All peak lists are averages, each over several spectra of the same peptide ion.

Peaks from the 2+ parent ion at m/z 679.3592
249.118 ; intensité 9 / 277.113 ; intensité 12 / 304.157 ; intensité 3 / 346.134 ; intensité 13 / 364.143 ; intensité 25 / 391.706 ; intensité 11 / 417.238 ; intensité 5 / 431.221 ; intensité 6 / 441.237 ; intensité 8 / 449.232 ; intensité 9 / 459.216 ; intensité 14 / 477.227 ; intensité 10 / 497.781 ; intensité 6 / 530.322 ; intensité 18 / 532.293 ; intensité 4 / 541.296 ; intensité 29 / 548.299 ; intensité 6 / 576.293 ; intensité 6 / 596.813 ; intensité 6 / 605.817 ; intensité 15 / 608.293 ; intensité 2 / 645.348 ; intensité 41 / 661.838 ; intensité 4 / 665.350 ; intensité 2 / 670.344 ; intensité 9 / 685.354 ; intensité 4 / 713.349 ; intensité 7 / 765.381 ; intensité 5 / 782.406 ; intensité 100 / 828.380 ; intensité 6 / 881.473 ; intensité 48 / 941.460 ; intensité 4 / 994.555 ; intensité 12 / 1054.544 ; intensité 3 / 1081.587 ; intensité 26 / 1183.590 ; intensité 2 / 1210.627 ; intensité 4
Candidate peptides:
#1 FESLVHN[Deamidated]LIER - near certain, 99%
Modified residues: deamidation on N7
Molecular formula: C61H96N16O19
Calculated mass: 1356.7038 Da
Matched intensity: 97%
Order not shown by the fragments: none
Matched peaks: {"304.157": "y2 +ER", "417.238": "y3 +I", "530.322": "y4 +L", "645.348": "y5 +N[Deamidated]", "782.406": "y6 +H", "391.706": "y6^2+", "881.473": "y7 +V", "441.237": "y7^2+", "994.555": "y8 +L", "497.781": "y8^2+", "1081.587": "y9 +S", "541.296": "y9^2+", "1210.627": "y10 +E", "605.817": "y10^2+", "277.113": "b2 +FE", "364.143": "b3 +S", "477.227": "b4 +L", "576.293": "b5 +V", "713.349": "b6 +H", "828.380": "b7 +N[Deamidated]", "941.460": "b8 +L", "1054.544": "b9 +I", "1183.590": "b10 +E", "765.381": "y6-NH3", "532.293": "y9-H2O^2+", "596.813": "y10-H2O^2+", "346.134": "b3-H2O", "459.216": "b4-H2O", "249.118": "a2", "449.232": "a4", "548.299": "a5", "685.354": "a6", "670.344": "prec-H2O^2+"}

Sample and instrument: The sample derives from Zea mays. Fragmentation: CID.